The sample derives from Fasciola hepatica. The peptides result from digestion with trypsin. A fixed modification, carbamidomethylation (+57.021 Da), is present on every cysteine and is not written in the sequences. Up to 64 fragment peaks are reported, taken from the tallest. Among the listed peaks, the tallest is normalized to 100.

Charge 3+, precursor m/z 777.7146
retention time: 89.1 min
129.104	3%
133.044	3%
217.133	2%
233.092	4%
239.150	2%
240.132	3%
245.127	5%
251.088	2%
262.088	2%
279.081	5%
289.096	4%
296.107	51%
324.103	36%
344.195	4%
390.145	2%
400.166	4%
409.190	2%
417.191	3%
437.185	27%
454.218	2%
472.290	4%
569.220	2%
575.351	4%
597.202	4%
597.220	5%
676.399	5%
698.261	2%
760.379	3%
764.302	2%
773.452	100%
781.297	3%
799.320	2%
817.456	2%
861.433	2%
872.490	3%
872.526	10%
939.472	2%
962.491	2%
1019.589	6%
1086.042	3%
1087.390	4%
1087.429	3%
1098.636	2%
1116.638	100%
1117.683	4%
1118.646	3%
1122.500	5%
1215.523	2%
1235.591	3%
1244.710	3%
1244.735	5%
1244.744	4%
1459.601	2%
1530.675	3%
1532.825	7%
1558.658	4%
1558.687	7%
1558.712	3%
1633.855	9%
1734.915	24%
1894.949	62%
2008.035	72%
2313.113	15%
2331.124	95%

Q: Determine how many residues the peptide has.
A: Number of residues: 19.

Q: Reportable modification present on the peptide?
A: None to report.

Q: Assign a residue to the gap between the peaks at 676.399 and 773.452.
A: A difference of 97.053 is observed; it matches proline (P), residue mass 97.053.

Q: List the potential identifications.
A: CYLCTTCQKPFVPTSSLIR
Assignment confidence: 99%

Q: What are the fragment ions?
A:
- 1116.638: y(10)
- 773.452: y(7)
- 2331.124: p
- 2008.035: y(17)
- 1894.949: y(16)
- 296.107: a(2)
- 324.103: b(2)
- 437.185: b(3)
- 1734.915: y(15)
- 872.526: y(8)
- 1633.855: y(14)
- 1558.687: b(12)
- 1532.825: y(13)
- 1019.589: y(9)
- 676.399: y(6)
- 597.220: b(4)
- 245.127: PF internal
- 1244.735: y(11)
- 1087.390: b(8)
- 344.195: PFV internal
- 472.290: KPFV internal
- 575.351: y(5)
- 289.096: CQ internal
- 133.044: a(1)
- 417.191: CQK internal
- 1086.042: y(18)++
- 781.297: b(6)-H2O
- 217.133: PF-CO internal
- 409.190: a(3)
- 817.456: y(14)++
- 262.088: CT internal
- 390.145: TCQ internal
- 569.220: a(4)
- 1459.601: b(11)
- 799.320: b(6)
- 1098.636: y(10)-H2O
- 939.472: y(16)-NH3++
- 698.261: b(5)

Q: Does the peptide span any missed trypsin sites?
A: No site was missed.

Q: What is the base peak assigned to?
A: The peak at m/z 1116.638 comes from y(10), that is, the last 10 residues (PFVPTSSLIR), charge 1+.